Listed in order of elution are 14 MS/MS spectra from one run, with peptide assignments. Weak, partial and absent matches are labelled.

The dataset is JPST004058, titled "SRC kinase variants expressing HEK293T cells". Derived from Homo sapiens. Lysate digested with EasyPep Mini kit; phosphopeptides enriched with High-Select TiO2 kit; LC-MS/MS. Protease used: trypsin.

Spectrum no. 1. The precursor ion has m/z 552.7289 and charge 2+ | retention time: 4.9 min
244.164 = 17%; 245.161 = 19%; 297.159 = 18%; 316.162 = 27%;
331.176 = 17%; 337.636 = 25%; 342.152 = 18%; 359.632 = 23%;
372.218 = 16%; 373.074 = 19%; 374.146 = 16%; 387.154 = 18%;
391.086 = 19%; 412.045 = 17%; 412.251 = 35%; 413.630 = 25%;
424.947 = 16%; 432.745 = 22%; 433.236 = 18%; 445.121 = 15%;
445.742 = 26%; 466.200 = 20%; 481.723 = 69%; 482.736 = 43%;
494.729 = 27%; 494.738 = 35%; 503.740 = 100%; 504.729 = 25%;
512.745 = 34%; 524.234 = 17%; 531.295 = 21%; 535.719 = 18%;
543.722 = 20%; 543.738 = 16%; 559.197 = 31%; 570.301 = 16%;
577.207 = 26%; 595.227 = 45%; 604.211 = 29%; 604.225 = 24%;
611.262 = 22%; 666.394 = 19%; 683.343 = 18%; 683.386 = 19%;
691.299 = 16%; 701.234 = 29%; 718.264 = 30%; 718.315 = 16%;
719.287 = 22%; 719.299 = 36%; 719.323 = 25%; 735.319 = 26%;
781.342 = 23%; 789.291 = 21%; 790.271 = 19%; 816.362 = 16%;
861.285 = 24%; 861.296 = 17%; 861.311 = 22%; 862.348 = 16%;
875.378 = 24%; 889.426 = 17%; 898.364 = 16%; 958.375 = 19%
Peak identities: {"244.164": "y2", "412.251": "y4", "781.342": "y7", "861.285": "b7", "595.227": "b5-H3PO4", "503.740": "precursor-H3PO4^2", "543.722": "precursor-H2O^2"}
ID: S[Phospho]RSTT[Phospho]PAPK - tentative; S[Phospho]RS[Phospho]TTPAPK - speculative; SRS[Phospho]TT[Phospho]PAPK - speculative; SRST[Phospho]T[Phospho]PAPK - speculative
The peaks do not settle the modification site.
Observed mass: 1103.443 Da

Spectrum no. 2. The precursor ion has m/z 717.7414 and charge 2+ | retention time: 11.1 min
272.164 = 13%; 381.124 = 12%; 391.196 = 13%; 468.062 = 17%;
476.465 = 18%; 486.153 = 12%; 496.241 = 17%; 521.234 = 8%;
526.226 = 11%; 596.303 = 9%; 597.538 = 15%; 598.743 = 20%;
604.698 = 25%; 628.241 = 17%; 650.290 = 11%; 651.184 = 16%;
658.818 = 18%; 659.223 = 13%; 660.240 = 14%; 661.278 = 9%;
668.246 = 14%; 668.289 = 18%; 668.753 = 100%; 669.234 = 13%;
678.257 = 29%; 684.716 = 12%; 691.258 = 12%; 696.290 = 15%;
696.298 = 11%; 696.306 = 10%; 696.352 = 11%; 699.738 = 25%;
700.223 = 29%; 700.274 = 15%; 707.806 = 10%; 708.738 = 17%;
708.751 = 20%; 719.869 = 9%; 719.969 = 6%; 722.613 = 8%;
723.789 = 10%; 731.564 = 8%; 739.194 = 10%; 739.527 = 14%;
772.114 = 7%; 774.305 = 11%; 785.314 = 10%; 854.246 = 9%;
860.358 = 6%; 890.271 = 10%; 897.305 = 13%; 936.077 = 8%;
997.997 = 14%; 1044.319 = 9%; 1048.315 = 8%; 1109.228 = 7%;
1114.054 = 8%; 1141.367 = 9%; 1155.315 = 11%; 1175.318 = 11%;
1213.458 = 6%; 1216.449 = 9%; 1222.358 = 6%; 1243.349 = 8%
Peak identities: {"391.196": "y3", "696.298": "y6", "381.124": "b3", "739.194": "b5", "1155.315": "b9-H2O", "1243.349": "b10-NH3", "668.753": "precursor-H3PO4^2", "708.738": "precursor-H2O^2"}
ID: GRS[Phospho]Y[Phospho]DSSMESR - tentative; GRSY[Phospho]DSS[Phospho]MESR - speculative; GRSY[Phospho]DS[Phospho]SMESR - speculative
The peaks do not settle the modification site.
Observed mass: 1433.468 Da

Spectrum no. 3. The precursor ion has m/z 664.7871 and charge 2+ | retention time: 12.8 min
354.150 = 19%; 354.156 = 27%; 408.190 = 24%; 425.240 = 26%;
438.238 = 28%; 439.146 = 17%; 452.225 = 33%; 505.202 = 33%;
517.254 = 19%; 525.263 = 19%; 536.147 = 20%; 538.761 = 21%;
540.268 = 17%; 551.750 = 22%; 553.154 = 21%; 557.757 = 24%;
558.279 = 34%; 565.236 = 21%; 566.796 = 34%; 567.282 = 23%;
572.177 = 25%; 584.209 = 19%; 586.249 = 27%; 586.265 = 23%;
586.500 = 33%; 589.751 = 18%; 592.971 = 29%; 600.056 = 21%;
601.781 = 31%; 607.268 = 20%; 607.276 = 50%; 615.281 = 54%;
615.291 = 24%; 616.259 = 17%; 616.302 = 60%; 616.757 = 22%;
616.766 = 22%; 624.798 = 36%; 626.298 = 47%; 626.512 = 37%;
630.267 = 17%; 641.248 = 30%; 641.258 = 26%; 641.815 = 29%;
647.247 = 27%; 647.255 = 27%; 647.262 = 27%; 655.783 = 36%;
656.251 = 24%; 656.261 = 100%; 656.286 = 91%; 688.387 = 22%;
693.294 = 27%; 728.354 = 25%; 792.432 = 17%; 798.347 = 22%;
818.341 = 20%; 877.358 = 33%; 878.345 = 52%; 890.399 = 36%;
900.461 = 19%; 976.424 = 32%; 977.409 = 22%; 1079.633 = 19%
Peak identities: {"877.358": "y7", "976.424": "y8", "452.225": "b5", "626.298": "b7", "655.783": "precursor-H2O^2", "656.261": "precursor-NH3^2"}
ID: GTGHVSSGY[Phospho]VER - fair; GTGHVS[Phospho]SGYVER - speculative
The peaks do not settle the modification site.
Observed mass: 1327.560 Da

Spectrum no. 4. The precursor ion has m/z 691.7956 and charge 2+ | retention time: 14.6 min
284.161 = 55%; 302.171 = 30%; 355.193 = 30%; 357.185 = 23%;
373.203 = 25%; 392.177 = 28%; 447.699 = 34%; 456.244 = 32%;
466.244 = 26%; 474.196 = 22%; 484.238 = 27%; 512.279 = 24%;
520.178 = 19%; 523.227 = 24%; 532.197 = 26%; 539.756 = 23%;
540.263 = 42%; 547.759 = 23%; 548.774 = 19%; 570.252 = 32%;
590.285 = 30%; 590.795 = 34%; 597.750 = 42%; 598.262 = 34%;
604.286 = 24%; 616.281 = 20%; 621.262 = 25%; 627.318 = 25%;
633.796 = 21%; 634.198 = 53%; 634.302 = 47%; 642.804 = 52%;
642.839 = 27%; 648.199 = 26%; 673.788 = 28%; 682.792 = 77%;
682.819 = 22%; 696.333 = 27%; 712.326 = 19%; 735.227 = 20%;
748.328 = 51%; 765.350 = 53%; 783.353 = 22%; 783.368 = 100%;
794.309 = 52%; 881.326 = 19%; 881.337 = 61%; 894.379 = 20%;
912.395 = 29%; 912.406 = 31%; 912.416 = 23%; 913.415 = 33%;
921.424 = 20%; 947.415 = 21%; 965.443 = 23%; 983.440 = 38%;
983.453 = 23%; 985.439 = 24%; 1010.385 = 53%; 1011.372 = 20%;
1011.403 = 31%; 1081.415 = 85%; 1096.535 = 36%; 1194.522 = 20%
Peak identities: {"512.279": "y4", "627.318": "y5", "794.309": "y6", "881.337": "y7", "1010.385": "y8", "1081.415": "y9", "1194.522": "y10", "597.750": "y10^2", "302.171": "b3", "373.203": "b4", "696.333": "y6-H3PO4", "783.368": "y7-H3PO4", "912.406": "y8-H3PO4", "983.440": "y9-H3PO4", "1096.535": "y10-H3PO4", "548.774": "y10-H3PO4^2", "284.161": "b3-H2O", "355.193": "b4-H2O", "484.238": "b5-H2O", "642.804": "precursor-H3PO4^2", "682.792": "precursor-H2O^2", "913.415": "y8-H3PO4 iso1"}
ID: STLAESS[Phospho]DHVEK - good
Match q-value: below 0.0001 | Observed mass: 1381.577 Da

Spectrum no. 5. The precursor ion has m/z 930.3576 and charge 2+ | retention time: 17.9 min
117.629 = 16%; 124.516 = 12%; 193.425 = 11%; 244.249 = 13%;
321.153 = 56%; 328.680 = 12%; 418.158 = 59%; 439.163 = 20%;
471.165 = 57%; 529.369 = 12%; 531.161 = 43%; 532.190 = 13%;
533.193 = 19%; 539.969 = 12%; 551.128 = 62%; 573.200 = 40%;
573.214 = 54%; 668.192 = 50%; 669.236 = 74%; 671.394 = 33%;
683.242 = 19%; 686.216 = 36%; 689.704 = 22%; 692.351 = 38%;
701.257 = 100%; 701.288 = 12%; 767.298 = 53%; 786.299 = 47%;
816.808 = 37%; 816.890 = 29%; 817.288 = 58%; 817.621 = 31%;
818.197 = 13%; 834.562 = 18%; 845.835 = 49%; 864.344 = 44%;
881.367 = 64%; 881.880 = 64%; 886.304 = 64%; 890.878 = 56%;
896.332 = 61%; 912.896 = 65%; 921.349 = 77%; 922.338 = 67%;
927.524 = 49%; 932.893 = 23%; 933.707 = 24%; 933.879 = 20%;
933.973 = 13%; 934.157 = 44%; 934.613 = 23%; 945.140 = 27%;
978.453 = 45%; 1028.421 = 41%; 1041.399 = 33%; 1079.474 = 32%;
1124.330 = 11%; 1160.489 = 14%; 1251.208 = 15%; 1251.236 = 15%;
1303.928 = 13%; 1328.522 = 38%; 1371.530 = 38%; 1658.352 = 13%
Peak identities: {"532.190": "y3", "471.165": "b3", "701.257": "b5", "1328.522": "b10", "1371.530": "y10-H2O", "683.242": "b5-H2O", "881.367": "precursor-H3PO4^2", "921.349": "precursor-H2O^2"}
ID: VQY[Phospho]TETEPYHNY[Phospho]R - fair; VQY[Phospho]T[Phospho]ETEPYHNYR - speculative
The peaks do not settle the modification site.
Observed mass: 1858.701 Da

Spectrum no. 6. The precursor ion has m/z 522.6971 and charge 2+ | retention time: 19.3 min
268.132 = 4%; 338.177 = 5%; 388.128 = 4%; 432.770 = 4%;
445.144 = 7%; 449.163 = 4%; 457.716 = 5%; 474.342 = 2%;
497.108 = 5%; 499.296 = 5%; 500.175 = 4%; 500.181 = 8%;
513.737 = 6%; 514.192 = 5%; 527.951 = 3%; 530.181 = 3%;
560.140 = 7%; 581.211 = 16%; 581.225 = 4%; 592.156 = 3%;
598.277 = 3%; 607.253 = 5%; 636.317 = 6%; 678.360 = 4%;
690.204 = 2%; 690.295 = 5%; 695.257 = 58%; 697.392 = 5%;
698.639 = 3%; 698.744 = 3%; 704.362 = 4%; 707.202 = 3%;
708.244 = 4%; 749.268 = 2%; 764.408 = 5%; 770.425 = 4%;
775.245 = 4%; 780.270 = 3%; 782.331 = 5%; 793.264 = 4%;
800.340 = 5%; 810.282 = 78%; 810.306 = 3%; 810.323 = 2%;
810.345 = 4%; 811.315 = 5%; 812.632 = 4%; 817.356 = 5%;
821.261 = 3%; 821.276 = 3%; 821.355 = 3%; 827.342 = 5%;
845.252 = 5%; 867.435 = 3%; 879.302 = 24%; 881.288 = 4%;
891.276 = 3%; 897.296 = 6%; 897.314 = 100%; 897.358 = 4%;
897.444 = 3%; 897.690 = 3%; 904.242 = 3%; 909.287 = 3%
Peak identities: {"338.177": "y2", "581.211": "y3", "695.257": "y4", "810.282": "y5", "897.314": "y6", "449.163": "y6^2", "707.202": "b5", "793.264": "y5-NH3", "879.302": "y6-H2O", "560.140": "internal SDNY[Phospho]"}
ID: FSDNY[Phospho]YR - good; FSDNYY[Phospho]R - speculative
The peaks do not settle the modification site.
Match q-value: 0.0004 | Observed mass: 1043.380 Da

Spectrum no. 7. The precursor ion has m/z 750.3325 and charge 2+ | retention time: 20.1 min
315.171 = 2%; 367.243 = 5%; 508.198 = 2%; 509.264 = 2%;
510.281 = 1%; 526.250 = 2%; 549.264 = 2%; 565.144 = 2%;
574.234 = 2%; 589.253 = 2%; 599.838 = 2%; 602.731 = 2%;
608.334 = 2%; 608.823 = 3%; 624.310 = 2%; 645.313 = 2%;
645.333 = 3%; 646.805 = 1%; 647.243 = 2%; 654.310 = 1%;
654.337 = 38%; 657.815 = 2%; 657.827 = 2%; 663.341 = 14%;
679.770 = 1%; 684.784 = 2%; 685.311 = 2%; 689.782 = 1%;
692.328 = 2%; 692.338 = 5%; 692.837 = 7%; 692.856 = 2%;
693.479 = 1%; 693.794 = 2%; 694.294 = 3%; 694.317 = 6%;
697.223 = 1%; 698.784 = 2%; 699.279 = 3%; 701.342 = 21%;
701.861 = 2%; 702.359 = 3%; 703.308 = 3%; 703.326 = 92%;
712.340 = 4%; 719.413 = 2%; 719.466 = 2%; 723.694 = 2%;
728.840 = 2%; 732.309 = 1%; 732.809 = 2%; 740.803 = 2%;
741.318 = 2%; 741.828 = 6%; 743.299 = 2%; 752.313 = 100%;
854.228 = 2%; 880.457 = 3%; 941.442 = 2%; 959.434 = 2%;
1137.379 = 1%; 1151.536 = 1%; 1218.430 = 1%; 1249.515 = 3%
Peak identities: {"509.264": "y5", "608.334": "y6", "880.457": "y9", "1249.515": "y12", "693.794": "y13^2", "1151.536": "y12-H3PO4", "684.784": "y13-H2O^2", "526.250": "b11-H3PO4^2", "701.342": "precursor-H3PO4^2", "741.318": "precursor-H2O^2", "741.828": "precursor-NH3^2", "694.294": "y13^2 iso1"}
ID: LHDS[Phospho]SGSQVGTGFK - tentative; LHDSS[Phospho]GSQVGTGFK - tentative
The peaks do not settle the modification site.
Observed mass: 1498.650 Da

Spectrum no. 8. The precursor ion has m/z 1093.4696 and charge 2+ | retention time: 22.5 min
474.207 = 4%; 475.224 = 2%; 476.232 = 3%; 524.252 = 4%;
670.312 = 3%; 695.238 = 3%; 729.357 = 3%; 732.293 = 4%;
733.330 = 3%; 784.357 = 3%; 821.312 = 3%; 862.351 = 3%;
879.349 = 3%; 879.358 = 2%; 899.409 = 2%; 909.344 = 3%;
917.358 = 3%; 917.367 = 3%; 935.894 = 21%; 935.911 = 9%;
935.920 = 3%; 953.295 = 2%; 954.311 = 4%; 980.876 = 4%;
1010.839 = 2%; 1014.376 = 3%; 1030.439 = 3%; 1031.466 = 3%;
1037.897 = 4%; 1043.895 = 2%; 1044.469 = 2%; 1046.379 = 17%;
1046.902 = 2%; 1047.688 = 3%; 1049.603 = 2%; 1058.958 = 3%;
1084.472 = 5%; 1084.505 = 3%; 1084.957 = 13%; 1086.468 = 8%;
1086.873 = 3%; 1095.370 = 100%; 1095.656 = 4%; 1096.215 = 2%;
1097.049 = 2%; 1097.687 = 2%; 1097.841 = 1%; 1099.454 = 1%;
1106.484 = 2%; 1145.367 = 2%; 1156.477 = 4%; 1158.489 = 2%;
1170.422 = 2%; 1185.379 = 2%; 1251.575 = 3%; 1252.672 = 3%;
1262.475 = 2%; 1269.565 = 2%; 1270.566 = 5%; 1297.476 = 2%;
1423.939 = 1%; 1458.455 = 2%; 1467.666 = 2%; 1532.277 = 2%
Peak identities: {"476.232": "y4", "917.367": "y7", "1030.439": "y8", "670.312": "b6", "784.357": "b7", "1156.477": "b10", "1269.565": "b11", "1467.666": "b13", "1044.469": "precursor-H3PO4^2", "1084.472": "precursor-H2O^2", "1084.957": "precursor-NH3^2"}
ID: STQPQQNNEELPTY[Phospho]EEAK - tentative; STQPQQNNEELPT[Phospho]YEEAK - speculative
The peaks do not settle the modification site.
Observed mass: 2184.925 Da

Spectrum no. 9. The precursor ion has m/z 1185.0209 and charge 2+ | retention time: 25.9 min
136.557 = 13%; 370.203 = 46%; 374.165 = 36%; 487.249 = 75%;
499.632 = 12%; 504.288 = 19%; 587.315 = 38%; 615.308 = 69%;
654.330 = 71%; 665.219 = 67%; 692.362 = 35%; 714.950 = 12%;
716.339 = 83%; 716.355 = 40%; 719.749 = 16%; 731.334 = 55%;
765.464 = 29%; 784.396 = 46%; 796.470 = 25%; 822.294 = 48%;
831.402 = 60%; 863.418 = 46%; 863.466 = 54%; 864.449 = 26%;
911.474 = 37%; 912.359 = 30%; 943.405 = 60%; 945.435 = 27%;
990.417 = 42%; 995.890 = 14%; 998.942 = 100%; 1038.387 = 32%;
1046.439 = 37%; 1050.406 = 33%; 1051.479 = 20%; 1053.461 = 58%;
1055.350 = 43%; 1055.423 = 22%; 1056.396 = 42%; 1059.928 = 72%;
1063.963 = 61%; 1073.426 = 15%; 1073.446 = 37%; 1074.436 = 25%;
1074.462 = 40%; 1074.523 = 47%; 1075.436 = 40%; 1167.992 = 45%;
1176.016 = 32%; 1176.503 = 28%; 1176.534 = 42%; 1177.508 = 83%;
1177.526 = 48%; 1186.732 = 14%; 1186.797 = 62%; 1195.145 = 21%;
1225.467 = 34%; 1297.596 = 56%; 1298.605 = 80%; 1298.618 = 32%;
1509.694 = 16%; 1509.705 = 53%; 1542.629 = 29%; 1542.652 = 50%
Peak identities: {"374.165": "b4", "487.249": "b5", "615.308": "b6", "716.355": "b7", "1073.426": "b9", "692.362": "y6-NH3", "1053.461": "y18-H2O^2", "1055.423": "b9-H2O", "1056.396": "b9-NH3", "587.315": "a6", "1176.016": "precursor-H2O^2", "1176.503": "precursor-NH3^2"}
ID: SSAQLQTNY[Phospho]PSSDNSLYTNAK - good
Observed mass: 2368.027 Da

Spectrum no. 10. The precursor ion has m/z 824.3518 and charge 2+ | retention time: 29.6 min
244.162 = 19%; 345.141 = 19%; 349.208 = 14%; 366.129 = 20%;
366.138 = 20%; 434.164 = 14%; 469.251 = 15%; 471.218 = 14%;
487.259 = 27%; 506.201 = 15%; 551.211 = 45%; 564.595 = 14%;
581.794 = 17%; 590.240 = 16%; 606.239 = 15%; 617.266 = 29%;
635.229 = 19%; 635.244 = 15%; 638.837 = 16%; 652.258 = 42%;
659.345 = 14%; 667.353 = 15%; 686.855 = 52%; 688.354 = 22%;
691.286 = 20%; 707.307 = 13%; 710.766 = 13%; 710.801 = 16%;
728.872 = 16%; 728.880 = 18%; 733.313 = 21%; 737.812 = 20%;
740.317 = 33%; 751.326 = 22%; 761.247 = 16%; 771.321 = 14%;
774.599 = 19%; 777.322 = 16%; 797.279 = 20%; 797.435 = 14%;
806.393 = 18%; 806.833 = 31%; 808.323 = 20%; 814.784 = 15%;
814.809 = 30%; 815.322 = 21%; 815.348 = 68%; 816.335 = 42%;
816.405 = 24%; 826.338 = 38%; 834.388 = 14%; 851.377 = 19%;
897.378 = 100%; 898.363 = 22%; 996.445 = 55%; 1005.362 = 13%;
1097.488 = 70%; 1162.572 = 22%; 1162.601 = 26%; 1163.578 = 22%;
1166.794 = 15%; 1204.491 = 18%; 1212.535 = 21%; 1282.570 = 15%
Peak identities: {"349.208": "y3", "826.338": "y6", "897.378": "y7", "996.445": "y8", "1097.488": "y9", "1282.570": "y11", "366.129": "b3", "551.211": "b5", "652.258": "b6", "751.326": "b7", "808.323": "y6-H2O", "635.229": "b6-NH3", "733.313": "b7-H2O", "815.348": "precursor-H2O^2"}
ID: SYDANTVASFY[Phospho]TTK - good
Observed mass: 1646.689 Da

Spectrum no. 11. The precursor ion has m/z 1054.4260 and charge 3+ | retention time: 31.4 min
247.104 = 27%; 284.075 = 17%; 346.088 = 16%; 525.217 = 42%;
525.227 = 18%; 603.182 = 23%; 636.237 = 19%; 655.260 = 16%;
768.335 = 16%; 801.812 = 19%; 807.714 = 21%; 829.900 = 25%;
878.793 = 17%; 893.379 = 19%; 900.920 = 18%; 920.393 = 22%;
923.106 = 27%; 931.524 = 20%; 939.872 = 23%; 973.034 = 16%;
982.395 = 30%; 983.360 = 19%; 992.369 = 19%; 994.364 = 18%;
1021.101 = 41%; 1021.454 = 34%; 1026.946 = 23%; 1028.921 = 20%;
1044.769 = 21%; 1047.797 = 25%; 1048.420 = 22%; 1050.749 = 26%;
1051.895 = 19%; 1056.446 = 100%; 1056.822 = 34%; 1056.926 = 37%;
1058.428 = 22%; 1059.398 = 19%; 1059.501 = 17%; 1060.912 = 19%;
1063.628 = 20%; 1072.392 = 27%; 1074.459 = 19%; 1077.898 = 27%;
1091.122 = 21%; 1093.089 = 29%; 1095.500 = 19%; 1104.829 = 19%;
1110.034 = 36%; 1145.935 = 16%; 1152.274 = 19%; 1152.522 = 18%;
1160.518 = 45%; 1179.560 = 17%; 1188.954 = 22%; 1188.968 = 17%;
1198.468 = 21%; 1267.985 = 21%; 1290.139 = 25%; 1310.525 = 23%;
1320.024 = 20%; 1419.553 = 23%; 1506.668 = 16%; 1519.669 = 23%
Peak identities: {"525.217": "y4", "992.369": "y16^2", "1077.898": "y18^2", "1519.669": "b14", "636.237": "y5-H2O", "983.360": "y16-H2O^2", "1160.518": "b11-H2O", "1059.398": "b18-H2O^2", "1188.954": "b21-H2O^2", "1310.525": "b23-NH3^2", "1419.553": "b25-NH3^2", "1048.420": "precursor-H2O^3"}
ID: EPVTSNLHEGNPEDDY[Phospho]EETSALEMSC[Carbamidomethyl]K - tentative
Observed mass: 3160.256 Da

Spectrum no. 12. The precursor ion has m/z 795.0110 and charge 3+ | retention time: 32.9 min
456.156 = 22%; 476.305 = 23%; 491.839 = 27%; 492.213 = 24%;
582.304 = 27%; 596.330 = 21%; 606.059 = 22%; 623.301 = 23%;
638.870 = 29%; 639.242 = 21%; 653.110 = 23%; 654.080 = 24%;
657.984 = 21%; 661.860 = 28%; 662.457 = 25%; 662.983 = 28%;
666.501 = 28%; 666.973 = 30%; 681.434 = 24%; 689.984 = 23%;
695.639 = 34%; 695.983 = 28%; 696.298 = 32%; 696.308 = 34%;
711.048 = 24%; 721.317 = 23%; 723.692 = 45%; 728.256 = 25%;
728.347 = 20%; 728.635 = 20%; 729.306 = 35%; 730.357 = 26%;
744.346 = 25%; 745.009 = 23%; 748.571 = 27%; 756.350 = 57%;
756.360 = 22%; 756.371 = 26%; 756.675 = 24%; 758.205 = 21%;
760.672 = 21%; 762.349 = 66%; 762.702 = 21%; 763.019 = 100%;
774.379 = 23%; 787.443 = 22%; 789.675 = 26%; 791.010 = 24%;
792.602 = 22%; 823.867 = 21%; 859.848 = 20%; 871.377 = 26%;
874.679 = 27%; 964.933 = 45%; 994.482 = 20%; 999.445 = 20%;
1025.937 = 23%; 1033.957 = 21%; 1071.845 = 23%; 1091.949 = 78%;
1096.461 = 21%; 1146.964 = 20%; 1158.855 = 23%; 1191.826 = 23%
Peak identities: {"787.443": "y7", "964.933": "y17^2", "1091.949": "y19^2", "639.242": "b6", "623.301": "y11-NH3^2", "774.379": "y14-H3PO4^2", "999.445": "y18-H3PO4^2", "1096.461": "b20-NH3^2", "762.349": "precursor-H3PO4^3"}
ID: SISS[Phospho]PSVS[Phospho]SETMDKPVDLSTR - speculative; SISS[Phospho]PSVSS[Phospho]ETMDKPVDLSTR - speculative; SISS[Phospho]PSVSSET[Phospho]MDKPVDLSTR - speculative
The peaks do not settle the modification site.
Observed mass: 2382.011 Da

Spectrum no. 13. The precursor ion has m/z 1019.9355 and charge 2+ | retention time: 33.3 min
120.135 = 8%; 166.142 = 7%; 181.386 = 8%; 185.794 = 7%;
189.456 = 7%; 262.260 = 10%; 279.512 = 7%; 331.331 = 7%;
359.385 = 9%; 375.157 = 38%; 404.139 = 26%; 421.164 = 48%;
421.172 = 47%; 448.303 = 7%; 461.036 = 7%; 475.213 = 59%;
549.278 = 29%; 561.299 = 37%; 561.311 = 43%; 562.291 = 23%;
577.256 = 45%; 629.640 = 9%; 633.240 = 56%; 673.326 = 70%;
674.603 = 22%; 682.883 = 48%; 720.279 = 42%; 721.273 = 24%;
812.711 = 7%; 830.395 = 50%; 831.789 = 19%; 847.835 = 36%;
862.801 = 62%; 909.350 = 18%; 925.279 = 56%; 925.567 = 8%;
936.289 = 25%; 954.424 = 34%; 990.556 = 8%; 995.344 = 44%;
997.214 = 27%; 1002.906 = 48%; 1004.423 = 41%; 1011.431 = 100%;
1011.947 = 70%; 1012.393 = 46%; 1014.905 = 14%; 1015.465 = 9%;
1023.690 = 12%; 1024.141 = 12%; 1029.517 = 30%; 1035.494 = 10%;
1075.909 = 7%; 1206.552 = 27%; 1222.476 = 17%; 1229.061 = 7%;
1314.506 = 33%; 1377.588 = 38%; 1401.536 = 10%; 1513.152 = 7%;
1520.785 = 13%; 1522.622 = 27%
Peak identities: {"633.240": "y4", "720.279": "y5", "421.172": "b3", "577.256": "b5", "404.139": "b3-NH3", "673.326": "b6-NH3", "1011.431": "precursor-NH3^2"}
ID: QYEVGLQNLC[Carbamidomethyl]NSY[Phospho]QSR - fair; QYEVGLQNLC[Carbamidomethyl]NSYQS[Phospho]R - speculative
The peaks do not settle the modification site.
Observed mass: 2037.856 Da

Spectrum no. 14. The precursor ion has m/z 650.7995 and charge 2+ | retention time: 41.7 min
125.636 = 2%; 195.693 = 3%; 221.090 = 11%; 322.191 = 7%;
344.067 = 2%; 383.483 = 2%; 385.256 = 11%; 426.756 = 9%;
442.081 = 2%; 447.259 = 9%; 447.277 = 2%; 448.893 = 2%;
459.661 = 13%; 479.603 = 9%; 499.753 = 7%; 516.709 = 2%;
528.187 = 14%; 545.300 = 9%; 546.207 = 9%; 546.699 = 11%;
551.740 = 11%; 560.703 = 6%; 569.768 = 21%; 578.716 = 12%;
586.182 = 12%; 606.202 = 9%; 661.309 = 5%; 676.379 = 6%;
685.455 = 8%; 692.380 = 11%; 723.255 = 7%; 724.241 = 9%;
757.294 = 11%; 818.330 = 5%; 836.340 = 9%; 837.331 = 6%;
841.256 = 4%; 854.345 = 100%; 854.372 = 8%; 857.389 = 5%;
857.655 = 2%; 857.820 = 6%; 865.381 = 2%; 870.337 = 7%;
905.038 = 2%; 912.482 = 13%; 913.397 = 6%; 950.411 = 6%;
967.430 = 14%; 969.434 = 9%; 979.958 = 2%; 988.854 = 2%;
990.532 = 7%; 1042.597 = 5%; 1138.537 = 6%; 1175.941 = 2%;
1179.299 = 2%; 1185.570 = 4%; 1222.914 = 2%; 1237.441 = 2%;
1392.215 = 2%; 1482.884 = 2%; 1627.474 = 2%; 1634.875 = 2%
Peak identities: {"757.294": "y6", "854.345": "y7", "967.430": "y8", "221.090": "b2", "447.259": "b4", "836.340": "y7-H2O", "723.255": "internal PSHASY[Phospho]"}
ID: YGLLPSHASY[Phospho]L - good
Observed mass: 1299.584 Da